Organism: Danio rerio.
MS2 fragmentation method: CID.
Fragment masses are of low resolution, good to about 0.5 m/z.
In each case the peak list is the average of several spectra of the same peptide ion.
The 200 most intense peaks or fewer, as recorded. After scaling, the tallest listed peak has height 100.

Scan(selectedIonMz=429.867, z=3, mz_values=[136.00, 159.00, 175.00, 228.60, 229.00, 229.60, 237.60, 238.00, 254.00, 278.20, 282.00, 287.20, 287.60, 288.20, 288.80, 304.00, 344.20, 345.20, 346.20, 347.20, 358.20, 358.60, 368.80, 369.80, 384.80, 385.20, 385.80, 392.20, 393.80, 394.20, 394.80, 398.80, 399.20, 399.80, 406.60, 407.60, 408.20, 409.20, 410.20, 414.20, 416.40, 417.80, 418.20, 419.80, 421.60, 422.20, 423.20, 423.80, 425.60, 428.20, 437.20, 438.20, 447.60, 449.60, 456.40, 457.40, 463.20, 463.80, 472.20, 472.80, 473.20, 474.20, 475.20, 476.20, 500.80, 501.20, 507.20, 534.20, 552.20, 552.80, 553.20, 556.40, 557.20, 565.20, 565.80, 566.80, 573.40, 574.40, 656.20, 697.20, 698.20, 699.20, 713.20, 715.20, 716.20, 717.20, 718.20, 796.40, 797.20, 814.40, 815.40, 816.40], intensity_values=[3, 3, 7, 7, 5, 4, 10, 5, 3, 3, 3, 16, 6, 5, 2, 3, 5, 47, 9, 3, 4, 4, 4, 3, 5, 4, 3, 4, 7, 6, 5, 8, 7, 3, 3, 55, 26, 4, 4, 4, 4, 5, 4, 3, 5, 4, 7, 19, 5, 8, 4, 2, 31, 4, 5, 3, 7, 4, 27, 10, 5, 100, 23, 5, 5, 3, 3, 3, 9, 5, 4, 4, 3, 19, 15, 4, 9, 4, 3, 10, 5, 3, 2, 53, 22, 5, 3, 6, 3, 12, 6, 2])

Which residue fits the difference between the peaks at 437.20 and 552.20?
A residue mass of 115.03, that of aspartate (D), matches the observed gap of 115.00.

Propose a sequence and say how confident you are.
  GTYDDYVEGLR: 0.99

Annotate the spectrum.
- y4, 474.20
- b7^2+, 407.60
- b6, 715.20
- y3, 345.20
- b8^2+, 472.20
- y4 iso1, 475.20
- b6 iso1, 716.20
- y9^2+, 565.20
- precursor-18^3+, 423.80
- y5^2+, 287.20
- b7, 814.40
- y4^2+, 237.60
- b6-18, 697.20
- b5, 552.20
- y5, 573.40
- y1, 175.00
- b7 iso1, 815.40
- b6-18 iso1, 698.20
- b4, 437.20
- y5 iso1, 574.40
- b2, 159.00
- Imm-Y, 136.00

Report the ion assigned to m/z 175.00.
The peak at m/z 175.00 comes from y1, that is, the last residue (R), charge 1+.